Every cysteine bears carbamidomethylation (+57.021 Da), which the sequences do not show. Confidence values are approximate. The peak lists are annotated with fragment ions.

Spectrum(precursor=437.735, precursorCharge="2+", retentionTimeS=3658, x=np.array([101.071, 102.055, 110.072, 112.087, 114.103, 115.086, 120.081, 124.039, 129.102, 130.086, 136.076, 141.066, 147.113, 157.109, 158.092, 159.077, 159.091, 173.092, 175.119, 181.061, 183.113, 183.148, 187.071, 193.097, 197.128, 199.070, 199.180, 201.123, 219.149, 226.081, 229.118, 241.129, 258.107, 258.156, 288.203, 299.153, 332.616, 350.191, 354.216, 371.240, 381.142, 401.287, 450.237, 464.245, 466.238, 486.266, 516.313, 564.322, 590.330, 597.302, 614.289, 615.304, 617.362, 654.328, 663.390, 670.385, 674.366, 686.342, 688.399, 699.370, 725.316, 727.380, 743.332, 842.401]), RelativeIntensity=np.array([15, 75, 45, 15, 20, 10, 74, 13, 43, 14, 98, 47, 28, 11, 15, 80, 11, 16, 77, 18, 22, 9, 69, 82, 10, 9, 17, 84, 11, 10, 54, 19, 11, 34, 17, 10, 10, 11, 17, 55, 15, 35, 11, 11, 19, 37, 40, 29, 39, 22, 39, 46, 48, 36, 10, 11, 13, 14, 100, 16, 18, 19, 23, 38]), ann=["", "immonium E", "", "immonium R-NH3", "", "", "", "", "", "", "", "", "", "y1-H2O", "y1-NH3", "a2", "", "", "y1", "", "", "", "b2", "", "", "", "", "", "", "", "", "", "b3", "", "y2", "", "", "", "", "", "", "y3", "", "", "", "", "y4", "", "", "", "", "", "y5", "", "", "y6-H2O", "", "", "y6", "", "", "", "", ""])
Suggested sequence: GEATDLLR
Probability correct: 99%
Theoretical neutral mass: 873.4556 Da
Matched intensity: 31%
Taxon: Mus musculus
Order not shown by the fragments: G1-E2

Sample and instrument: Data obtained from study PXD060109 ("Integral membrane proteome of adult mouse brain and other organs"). The sample was obtained from Mus musculus. Recorded for this sample: genotype: wild type; material: spleen; extract: integral membrane fraction (carbonate-extracted); time: adult. Proteins were digested with trypsin.